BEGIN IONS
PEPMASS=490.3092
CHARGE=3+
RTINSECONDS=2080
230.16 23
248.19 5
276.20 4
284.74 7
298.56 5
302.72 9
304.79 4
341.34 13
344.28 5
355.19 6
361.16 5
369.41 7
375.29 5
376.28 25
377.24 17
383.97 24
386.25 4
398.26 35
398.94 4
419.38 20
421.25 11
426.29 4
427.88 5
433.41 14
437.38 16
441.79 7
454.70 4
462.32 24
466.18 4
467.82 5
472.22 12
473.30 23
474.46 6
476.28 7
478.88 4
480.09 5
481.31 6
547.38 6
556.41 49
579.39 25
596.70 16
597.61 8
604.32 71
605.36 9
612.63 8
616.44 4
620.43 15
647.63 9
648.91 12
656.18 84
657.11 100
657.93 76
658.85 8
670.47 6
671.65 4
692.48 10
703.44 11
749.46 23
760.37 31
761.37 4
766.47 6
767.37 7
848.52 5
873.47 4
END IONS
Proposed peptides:
1) (+229.16)-RPLLGVC(+125.05)K(+229.16) - 0.99
Mass error: +3.8 ppm; Backbone bonds with an ion: 6 of 7; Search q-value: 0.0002; Protein: BCAS3 microtubule associated cell migration factor (Bcas3, Q8CCN5); Order not shown by the fragments: P2-L3
Peaks accounted for: 302.72 (y2²⁺), 376.28 (y1), 383.97 (b5²⁺), 386.25 (b1), 433.41 (b6²⁺), 437.38 (y5²⁺), 547.38 (b7²⁺), 579.39 (b3-NH3), 604.32 (y2), 605.36 (y2 13C), 692.48 (b4-NH3), 703.44 (y3), 749.46 (b5-NH3), 760.37 (y4), 761.37 (y4 13C), 766.47 (b5), 848.52 (b6-NH3), 873.47 (y5)

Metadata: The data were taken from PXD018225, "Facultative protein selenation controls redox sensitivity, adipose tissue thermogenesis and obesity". Sample species: Mus musculus. Digestion enzyme: trypsin. The mass spectrometer used was LTQ Orbitrap Velos, with CID as the fragmentation method. Low-resolution MS/MS; allow 0.5 m/z on fragment masses.